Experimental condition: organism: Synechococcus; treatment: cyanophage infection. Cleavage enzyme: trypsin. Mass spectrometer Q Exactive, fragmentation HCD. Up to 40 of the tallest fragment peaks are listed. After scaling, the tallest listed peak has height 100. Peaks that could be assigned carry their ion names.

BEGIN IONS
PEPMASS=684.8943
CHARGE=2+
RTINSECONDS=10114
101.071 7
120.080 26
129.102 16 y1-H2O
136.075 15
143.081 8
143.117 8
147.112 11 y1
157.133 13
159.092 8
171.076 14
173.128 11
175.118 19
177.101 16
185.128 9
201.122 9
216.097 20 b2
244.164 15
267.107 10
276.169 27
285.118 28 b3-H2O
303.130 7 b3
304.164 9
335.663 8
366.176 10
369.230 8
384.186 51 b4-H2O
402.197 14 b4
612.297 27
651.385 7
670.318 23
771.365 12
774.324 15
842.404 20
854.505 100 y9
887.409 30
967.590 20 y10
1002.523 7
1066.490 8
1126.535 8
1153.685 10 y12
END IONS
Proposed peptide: [+57.0215]-GTSVLPGINVGIGK
ID confidence: outside chance
Measured neutral mass: 1367.774 Da